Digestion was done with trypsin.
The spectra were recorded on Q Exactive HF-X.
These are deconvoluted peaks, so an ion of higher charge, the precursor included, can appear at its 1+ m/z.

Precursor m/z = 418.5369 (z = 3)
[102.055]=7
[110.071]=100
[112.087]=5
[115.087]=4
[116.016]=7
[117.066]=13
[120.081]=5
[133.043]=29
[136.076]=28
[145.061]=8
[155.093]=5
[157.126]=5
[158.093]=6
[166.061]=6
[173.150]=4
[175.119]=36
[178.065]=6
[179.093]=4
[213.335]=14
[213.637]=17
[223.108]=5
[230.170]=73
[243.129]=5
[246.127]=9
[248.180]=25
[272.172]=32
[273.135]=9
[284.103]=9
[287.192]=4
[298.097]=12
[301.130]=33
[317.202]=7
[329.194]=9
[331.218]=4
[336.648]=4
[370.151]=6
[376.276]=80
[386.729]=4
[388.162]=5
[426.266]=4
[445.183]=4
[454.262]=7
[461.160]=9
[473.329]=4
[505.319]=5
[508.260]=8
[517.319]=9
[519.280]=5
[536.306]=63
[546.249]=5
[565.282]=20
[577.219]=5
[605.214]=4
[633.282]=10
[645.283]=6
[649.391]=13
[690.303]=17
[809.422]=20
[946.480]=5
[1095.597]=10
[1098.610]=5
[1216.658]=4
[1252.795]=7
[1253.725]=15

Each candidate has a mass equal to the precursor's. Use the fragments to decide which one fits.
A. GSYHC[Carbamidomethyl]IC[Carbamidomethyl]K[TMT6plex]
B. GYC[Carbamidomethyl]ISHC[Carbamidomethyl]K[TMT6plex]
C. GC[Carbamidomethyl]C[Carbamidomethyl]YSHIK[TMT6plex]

A fits best. Matched fragment ions of the b and y series: 8 for A, 2 for B and 1 for C.

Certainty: 99%
Peak annotations:
* 110.071 = imm(H)
* 117.066 = a2
* 133.043 = imm(C(cam))
* 136.076 = imm(Y)
* 145.061 = b2
* 230.170 = tag ion
* 370.151 = int(SYH-H2O)
* 376.276 = y1
* 388.162 = int(SYH)
* 445.183 = b4
* 461.160 = int(YHC[Carbamidomethyl])
* 519.280 = y2-NH3
* 536.306 = y2
* 577.219 = a5
* 605.214 = b5
* 649.391 = y3
* 809.422 = y4
* 946.480 = y5